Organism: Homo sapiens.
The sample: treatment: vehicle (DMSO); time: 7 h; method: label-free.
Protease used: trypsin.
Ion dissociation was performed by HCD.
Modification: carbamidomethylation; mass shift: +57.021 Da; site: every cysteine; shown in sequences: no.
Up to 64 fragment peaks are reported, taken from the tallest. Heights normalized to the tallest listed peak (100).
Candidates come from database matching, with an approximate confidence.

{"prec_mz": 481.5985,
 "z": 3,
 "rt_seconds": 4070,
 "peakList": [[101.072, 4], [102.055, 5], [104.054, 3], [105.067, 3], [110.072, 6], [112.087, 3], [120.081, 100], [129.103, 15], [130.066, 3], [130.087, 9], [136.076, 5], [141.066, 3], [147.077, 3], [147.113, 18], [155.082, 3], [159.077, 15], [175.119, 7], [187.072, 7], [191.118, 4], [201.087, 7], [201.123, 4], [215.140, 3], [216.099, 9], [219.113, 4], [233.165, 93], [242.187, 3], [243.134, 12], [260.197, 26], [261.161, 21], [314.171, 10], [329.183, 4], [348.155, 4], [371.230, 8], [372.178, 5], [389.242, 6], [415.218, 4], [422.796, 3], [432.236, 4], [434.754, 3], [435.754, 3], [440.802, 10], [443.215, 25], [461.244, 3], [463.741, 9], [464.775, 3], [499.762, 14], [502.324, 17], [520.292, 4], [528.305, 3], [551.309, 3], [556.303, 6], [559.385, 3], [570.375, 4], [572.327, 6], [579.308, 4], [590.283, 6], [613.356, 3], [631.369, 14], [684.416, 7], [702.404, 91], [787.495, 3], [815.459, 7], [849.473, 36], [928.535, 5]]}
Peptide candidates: {"DALSQLMNGPIRK": "fairly confident, 90%"}
Modifications: none; Molecular formula: C61H107N19O19S; Precursor error: +1.8 ppm; Matched intensity: 14%; Bond coverage: 6 of 12; From protein: Retinoid-inducible serine carboxypeptidase (SCPEP1, Q9HB40); Stretches of unproven order: D1-A2, L3-Q5, G9-R12
Matched peaks: 147.113 -> y1; 159.077 -> a2; 129.103 -> y1-H2O; 130.087 -> y1-NH3; 187.072 -> b2; 684.416 -> y6; 815.459 -> y7; 928.535 -> y8; 520.292 -> y9-NH3(2+); 570.375 -> y5; 101.072 -> Q immonium; 112.087 -> R-NH3 immonium; 104.054 -> M immonium; 464.775 -> y8(2+)
Probable second peptide in the scan: LFAELEIK/2 at m/z 481.78, with 260.197 -> y2; 261.161 -> b2; 389.242 -> y3; 461.244 -> b4; 502.324 -> y4; 631.369 -> y5; 702.404 -> y6; 849.473 -> y7